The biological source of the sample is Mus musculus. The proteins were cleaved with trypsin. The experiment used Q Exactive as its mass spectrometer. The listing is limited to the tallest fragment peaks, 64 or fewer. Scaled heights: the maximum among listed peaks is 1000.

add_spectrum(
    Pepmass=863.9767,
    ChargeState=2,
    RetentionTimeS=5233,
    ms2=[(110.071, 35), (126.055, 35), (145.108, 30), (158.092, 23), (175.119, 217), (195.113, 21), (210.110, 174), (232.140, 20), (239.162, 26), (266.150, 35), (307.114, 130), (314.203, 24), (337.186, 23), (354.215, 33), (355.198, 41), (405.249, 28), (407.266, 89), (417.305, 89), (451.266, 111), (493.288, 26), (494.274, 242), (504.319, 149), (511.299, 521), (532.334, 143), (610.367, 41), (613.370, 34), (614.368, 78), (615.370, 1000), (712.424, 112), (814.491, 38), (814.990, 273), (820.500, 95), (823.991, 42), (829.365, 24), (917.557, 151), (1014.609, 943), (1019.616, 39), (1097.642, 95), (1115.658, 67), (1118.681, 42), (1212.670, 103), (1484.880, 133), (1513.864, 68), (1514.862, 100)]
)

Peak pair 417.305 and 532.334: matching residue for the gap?
For a gap of 115.029, the match is aspartate (D), with residue mass 115.027.

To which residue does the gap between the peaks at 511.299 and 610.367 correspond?
Gap: 99.068 | Match: valine (V) | Residue mass: 99.068

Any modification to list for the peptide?
Yes. Modification entry: an iTRAQ 4-plex tag on the N-terminus, an iTRAQ 4-plex tag on K1 and phosphorylation on T3.

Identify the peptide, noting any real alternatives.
{"[iTRAQ4plex]-K[iTRAQ4plex]DT[Phospho]PPPLVPPAAR": "high, 99%"}

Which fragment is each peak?
ion	m/z
y1+ +R	175.12
y5+	511.30
y6+ +V	610.37
y8+ +PL	820.50
y9+ +P	917.56
y10+ +P	1014.61
b1+ +[iTRAQ4plex]-K[iTRAQ4plex]	417.31
b2+ +D	532.33
y1-NH3+	158.09
y5-NH3+	494.27
y11-H3PO4+	1097.64
y12-H3PO4+	1212.67
b3-H3PO4+	615.37
b4-H3PO4+	712.42
b7-H3PO4+	1019.62
b8-H3PO4+	1118.68
p-H3PO4++	814.99
internal-PP	195.11
internal-PPA	266.15
internal-PPAA	337.19
internal-PPPL	405.25
internal-PPLV	407.27
internal-PPPLV	504.32
cleaved tag	145.11

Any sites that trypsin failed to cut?
1 missed: after K1.